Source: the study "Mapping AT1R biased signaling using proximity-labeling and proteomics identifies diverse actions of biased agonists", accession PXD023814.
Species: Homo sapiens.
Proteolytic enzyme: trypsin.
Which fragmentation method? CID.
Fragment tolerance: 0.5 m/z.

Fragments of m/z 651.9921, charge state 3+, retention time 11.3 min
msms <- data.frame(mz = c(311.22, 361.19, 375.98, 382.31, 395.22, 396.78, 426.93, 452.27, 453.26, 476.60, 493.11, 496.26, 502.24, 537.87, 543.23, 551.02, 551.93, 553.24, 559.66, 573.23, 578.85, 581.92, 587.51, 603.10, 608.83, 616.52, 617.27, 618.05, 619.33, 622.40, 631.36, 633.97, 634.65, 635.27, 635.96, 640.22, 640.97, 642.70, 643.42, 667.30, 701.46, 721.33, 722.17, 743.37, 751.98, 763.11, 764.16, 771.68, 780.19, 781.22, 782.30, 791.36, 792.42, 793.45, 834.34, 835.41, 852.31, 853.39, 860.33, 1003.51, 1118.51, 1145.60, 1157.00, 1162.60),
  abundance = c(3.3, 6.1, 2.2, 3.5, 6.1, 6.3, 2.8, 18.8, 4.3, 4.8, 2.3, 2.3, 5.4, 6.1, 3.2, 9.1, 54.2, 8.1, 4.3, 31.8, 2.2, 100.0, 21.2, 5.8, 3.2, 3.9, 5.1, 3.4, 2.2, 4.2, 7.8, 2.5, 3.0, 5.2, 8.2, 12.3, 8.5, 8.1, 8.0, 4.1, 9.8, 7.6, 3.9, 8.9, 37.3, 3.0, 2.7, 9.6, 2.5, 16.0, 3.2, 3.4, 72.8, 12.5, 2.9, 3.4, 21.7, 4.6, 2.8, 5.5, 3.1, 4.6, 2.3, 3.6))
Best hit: (+229.16)-YQEAAPNVANNTGPHAA
Probability correct: 99%
Alternative assignments: none found
Chemical formula: C81[13C]4H129N24[15N]O28
Intensity explained: 70%
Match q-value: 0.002
From protein: Catenin delta-1 (CTNND1, O60716)
Protein's organism: Homo sapiens
Stretches of unproven order: Y1-A4, P6-N7, P14-A17
Fragment assignments: 581.92 = y12++; 792.42 = b5; 551.93 = b8++; 751.98 = b12++; 573.23 = y12-H2O++ or y12-NH3++; 852.31 = y9; 587.51 = b9++; 452.27 = y5; 781.22 = y16++ or y8; 793.45 = b5 13C; 701.46 = b11++; 553.24 = y6; 721.33 = b4; 395.22 = y4; 1003.51 = b7; 617.27 = y13++; 853.39 = y9 13C; 453.26 = y5 13C; 622.40 = a3; 667.30 = y7; 722.17 = b4 13C; 1162.60 = y12; 834.34 = y9-H2O